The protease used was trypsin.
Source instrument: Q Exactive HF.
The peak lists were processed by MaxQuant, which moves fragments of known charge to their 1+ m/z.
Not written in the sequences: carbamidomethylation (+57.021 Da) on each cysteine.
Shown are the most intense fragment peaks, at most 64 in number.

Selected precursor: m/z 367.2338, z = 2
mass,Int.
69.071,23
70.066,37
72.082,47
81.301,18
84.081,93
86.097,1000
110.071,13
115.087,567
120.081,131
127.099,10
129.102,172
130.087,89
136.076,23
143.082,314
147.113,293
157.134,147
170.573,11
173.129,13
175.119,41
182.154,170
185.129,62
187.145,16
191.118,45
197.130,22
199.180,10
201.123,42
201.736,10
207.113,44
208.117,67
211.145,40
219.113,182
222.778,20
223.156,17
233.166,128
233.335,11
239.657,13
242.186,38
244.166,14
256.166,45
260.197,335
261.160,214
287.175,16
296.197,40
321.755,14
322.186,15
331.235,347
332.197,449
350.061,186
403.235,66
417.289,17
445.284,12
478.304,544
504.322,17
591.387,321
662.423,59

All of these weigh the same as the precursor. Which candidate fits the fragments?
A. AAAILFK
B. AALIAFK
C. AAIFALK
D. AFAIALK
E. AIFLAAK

Final answer: C, AAIFALK. Matched b and y ions by option: 5 for A, 8 for B, 11 for C, 6 for D and 5 for E.

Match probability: 99%
Marked peaks: 84.081 Imm-K-NH3 | 86.097 Imm-L/I | 115.087 a2 | 120.081 Imm-F | 129.102 y1-H2O | 130.087 y1-NH3 | 143.082 b2 | 147.113 y1 | 157.134 internal-AI-CO | 185.129 internal-AI | 191.118 internal-FA-CO | 219.113 internal-FA | 233.166 internal-IF-CO | 239.657 y4(2+) | 242.186 y2-H2O | 256.166 b3 | 260.197 y2 | 261.160 internal-IF | 296.197 y5(2+) | 331.235 y3 | 332.197 internal-AIF | 403.235 b4 | 445.284 internal-IFAL | 478.304 y4 | 591.387 y5 | 662.423 y6